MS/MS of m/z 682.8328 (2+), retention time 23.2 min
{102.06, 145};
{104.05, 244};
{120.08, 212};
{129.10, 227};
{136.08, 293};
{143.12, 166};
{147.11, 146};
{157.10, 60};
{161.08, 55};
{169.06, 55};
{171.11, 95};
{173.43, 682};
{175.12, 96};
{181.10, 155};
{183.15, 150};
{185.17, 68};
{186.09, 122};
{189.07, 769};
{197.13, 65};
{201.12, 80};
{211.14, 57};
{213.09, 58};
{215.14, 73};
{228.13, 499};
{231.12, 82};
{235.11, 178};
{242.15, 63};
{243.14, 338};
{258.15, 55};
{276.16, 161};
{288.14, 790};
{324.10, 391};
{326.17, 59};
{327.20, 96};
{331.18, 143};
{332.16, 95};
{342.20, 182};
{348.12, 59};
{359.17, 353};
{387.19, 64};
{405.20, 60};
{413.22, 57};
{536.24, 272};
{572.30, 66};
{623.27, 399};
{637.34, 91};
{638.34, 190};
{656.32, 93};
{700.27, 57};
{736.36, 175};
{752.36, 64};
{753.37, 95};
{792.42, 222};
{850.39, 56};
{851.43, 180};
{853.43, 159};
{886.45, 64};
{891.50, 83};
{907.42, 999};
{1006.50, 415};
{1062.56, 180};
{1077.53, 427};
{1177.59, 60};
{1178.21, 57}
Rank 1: MGVAVGNLSMEEK (0.99)
Mods: none
Chemical formula: C56H97N15O20S2
Bond coverage: 11 of 12
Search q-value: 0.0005
Neutral mass: 1363.651 Da
Order taken from the database: M1-G2
Explained peaks:
{102.06, 145} (immonium E);
{104.05, 244} (immonium M);
{120.08, 212} (n/a);
{129.10, 227} (y1-18);
{136.08, 293} (n/a);
{143.12, 166} (int. VA-28);
{147.11, 146} (y1);
{157.10, 60} (int. GV);
{161.08, 55} (a2);
{169.06, 55} (n/a);
{171.11, 95} (int. VA);
{173.43, 682} (n/a);
{175.12, 96} (n/a);
{181.10, 155} (n/a);
{183.15, 150} (n/a);
{185.17, 68} (n/a);
{186.09, 122} (n/a);
{189.07, 769} (b2);
{197.13, 65} (n/a);
{201.12, 80} (int. LS);
{211.14, 57} (n/a);
{213.09, 58} (n/a);
{215.14, 73} (n/a);
{228.13, 499} (int. NL);
{231.12, 82} (n/a);
{235.11, 178} (n/a);
{242.15, 63} (n/a);
{243.14, 338} (n/a);
{258.15, 55} (y2-18);
{276.16, 161} (y2);
{288.14, 790} (b3);
{324.10, 391} (n/a);
{326.17, 59} (n/a);
{327.20, 96} (int. GVAV);
{331.18, 143} (a4);
{332.16, 95} (n/a);
{342.20, 182} (n/a);
{348.12, 59} (int. SME);
{359.17, 353} (b4);
{387.19, 64} (y3-18);
{405.20, 60} (y3);
{413.22, 57} (n/a);
{536.24, 272} (y4);
{572.30, 66} (n/a);
{623.27, 399} (y5);
{637.34, 91} (n/a);
{638.34, 190} (n/a);
{656.32, 93} (n/a);
{700.27, 57} (n/a);
{736.36, 175} (y6);
{752.36, 64} (n/a);
{753.37, 95} (n/a);
{792.42, 222} (n/a);
{850.39, 56} (y7);
{851.43, 180} (n/a);
{853.43, 159} (n/a);
{886.45, 64} (n/a);
{891.50, 83} (n/a);
{907.42, 999} (y8);
{1006.50, 415} (y9);
{1062.56, 180} (n/a);
{1077.53, 427} (y10);
{1177.59, 60} (n/a);
{1178.21, 57} (n/a)

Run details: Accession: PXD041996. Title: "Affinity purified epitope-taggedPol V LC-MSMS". The sample originates from Arabidopsis thaliana. Recorded for this sample: strain: T87 cell line; material: cultured cells; genotype: stably expressing 3xFLAG-10xHis-NRPE1 and GFP; extract: anti-FLAG affinity purified Pol V complex; medium: JPL3 medium. The peptides result from digestion with trypsin. Run on Q Exactive, fragmented with HCD.